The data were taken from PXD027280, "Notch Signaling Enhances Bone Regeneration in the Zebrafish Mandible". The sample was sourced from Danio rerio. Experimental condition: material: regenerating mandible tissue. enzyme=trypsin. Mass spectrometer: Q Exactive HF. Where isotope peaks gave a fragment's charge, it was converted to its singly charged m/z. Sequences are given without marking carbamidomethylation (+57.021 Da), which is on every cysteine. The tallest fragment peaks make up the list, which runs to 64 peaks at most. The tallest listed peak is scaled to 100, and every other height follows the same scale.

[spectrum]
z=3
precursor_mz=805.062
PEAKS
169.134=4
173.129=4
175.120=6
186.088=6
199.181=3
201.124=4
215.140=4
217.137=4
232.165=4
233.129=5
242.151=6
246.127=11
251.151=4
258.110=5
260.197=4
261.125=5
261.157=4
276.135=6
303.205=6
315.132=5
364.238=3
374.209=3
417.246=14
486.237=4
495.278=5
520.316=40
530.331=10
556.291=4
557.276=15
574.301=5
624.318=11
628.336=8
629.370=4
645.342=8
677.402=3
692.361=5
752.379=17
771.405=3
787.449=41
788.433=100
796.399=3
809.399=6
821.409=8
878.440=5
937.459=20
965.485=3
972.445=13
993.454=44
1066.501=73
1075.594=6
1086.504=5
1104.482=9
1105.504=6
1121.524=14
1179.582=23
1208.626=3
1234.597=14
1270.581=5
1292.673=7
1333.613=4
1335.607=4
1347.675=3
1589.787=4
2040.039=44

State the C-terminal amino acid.
K, that is, lysine.

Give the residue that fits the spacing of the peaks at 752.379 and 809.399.
That is a gap of 57.020, so it matches glycine (G) (residue mass 57.021).

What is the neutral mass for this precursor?
It is 2412.164 Da, since (m/z − 1.00728) × 3 gives that value.

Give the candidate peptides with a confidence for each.
- HIIMEQGQEILQGDEGDPYLK | almost certain, 99%

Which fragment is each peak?
internal QG (186.09); internal PY-CO (233.13); internal LQ (242.15); b2 (251.15); internal EQ (258.11); y2 (260.20); internal PY (261.13); internal EQG (315.13); b3 (364.24); internal PYL (374.21); b4 (495.28); y4 (520.32); b5 (624.32); y6 (692.36); b6 (752.38); b7 (809.40); y7 (821.41); b8 (937.46); y9 (993.45); b9 (1066.50); y10-NH3 (1104.48); y10 (1121.52); b10 (1179.58); y11 (1234.60); b11 (1292.67); y12 (1347.68)

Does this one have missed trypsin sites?
Zero missed sites.

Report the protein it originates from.
Cofilin-1 (cfl1, Q6TH32), residues 47 to 67.

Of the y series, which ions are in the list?
y2, y4, y6, y7, y9, y10, y11 and y12.